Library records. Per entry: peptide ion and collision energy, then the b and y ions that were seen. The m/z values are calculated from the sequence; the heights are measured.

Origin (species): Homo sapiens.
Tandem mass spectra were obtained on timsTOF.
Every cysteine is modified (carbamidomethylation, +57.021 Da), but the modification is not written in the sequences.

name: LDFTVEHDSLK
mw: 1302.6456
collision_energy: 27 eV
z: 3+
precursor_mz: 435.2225
mz: [347.229, 462.256, 464.740, 599.315, 728.357, 827.426, 928.473]
intensity: [58, 60, 78, 44, 100, 31, 85]
ann: ["y3", "y4", "y8^2", "y5", "y6", "y7", "y8"]

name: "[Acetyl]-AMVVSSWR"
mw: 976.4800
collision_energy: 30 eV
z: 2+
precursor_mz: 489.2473
mz: [245.095, 344.164, 361.198, 535.262, 634.331, 733.399]
intensity: [100, 73, 43, 45, 82, 45]
ann: ["b2", "b3", "y2", "y4", "y5", "y6"]

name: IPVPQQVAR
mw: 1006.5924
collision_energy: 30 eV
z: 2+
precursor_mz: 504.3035
mz: [246.156, 310.213, 345.224, 473.283, 601.342, 663.382, 698.394, 762.451, 797.463, 894.516]
intensity: [3, 4, 6, 10, 23, 4, 100, 3, 18, 10]
ann: ["y2", "b3", "y3", "y4", "y5", "b6", "y6", "b7", "y7", "y8"]

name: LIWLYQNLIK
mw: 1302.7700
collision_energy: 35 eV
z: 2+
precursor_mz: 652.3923
mz: [413.255, 487.324, 526.339, 615.382, 778.446, 891.530, 931.504, 1044.588, 1077.609]
intensity: [55, 98, 48, 41, 71, 100, 14, 41, 18]
ann: ["b3", "y4", "b4", "y5", "y6", "y7", "b7", "b8", "y8"]

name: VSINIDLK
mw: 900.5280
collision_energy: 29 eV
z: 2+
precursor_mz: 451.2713
mz: [260.197, 375.224, 602.351, 715.435, 755.430, 802.467]
intensity: [85, 84, 68, 85, 56, 100]
ann: ["y2", "y3", "y5", "y6", "b7", "y7"]

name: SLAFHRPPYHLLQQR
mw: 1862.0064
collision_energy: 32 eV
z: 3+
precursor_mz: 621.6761
mz: [527.793, 544.320, 603.812, 654.370, 657.404, 712.389, 722.900, 794.463, 796.434, 809.442, 831.952, 888.494, 957.526, 1054.579, 1151.632]
intensity: [43, 30, 100, 39, 24, 20, 54, 15, 59, 30, 50, 42, 24, 34, 18]
ann: ["y8^2", "y4", "b10^2", "y10^2", "y5", "b6", "y11^2", "y6", "y12^2", "b7", "y13^2", "y14^2", "y7", "y8", "y9"]

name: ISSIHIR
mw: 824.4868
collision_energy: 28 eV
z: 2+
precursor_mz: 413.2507
mz: [288.203, 538.346, 625.378, 651.382, 712.410]
intensity: [70, 22, 61, 31, 100]
ann: ["y2", "y4", "y5", "b6", "y6"]

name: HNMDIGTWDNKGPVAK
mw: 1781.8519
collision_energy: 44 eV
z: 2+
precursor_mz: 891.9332
mz: [498.177, 611.261, 668.282, 713.430, 1014.537, 1285.690]
intensity: [43, 100, 89, 66, 83, 27]
ann: ["b4", "b5", "b6", "y7", "y9", "y12"]

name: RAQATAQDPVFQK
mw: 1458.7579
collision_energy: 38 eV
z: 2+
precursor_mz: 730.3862
mz: [422.240, 521.308, 599.326, 618.361, 842.411, 1038.533, 1185.601]
intensity: [30, 92, 61, 85, 30, 52, 100]
ann: ["y3", "y4", "b6", "y5", "b8", "b10", "b11"]